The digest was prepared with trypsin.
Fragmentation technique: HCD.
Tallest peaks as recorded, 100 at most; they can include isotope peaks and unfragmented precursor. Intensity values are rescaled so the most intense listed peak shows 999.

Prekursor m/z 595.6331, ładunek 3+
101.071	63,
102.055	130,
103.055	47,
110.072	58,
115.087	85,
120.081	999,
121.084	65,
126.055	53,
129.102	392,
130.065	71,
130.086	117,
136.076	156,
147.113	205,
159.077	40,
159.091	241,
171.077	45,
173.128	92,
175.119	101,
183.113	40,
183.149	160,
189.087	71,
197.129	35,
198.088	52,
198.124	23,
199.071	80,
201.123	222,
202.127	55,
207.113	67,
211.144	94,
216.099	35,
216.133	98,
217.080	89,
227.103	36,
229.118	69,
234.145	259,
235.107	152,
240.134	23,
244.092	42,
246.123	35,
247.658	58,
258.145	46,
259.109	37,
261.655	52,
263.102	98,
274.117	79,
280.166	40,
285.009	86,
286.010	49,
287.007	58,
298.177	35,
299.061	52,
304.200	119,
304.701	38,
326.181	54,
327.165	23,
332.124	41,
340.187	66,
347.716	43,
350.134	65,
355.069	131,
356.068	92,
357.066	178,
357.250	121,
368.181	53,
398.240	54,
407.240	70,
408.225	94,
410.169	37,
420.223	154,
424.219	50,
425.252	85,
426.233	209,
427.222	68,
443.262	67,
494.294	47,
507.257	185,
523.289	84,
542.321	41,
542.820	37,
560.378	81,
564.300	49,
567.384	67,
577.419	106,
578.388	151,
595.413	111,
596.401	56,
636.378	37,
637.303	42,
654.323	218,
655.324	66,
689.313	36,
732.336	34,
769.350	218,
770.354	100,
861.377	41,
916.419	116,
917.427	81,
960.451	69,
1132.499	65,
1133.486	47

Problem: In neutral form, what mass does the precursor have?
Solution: 1783.877 Da, obtained as 3 × (m/z − 1.00728).

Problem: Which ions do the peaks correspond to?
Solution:
- immonium F, 120.081
- y1-H2O, 129.102
- y2, 234.145
- immonium W, 159.091
- internal LS, 201.123
- y5, 654.323
- y6, 769.350
- b4-NH3, 426.233
- y1, 147.113
- y4, 507.257
- internal PL-CO, 183.149
- y3, 420.223
- internal FS, 235.107
- immonium E, 102.055
- y1-NH3, 130.086
- y7, 916.419
- y6 iso1, 770.354
- internal FD, 263.102
- y2-H2O, 216.133
- internal PL, 211.144
- internal LS-CO, 173.128
- internal SE, 217.080
- b4-H2O, 425.252
- b5-NH3, 523.289
- y7 iso1, 917.427
- b2-NH3, 199.071
- internal SW, 274.117
- internal SE-CO, 189.087
- internal PLSE, 427.222
- internal FS-CO, 207.113
- b4, 443.262
- y5 iso1, 655.324
- y9, 1132.499
- immonium F iso1, 121.084
- internal DFS, 350.134
- a1, 101.071
- internal LS iso1, 202.127
- b3-H2O, 326.181
- b2-H2O, 198.088
- b5-H2O^2, 261.655
- y5-NH3, 637.303
- internal DFS-H2O, 332.124
- internal LS-H2O, 183.113
- internal PLS-H2O, 280.166
- b6-NH3, 636.378
- internal FDF, 410.169
- internal PLSEFD, 689.313
- internal VP, 197.129
- internal PLS, 298.177
- internal SW-CO, 246.123
- b2, 216.099
- b3-NH3, 327.165

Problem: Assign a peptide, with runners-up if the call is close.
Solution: QSKVPLSEFDFSWSK (very high, 99%)

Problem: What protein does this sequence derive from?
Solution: ATP-dependent RNA helicase DDX18 (DDX18, Q9NVP1), residues 543 to 557.

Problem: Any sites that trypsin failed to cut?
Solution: Uncut after K3; total 1.

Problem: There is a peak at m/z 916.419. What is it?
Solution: The peak at m/z 916.419 is the ion y7, which here means the last 7 residues (FDFSWSK), charge 1+.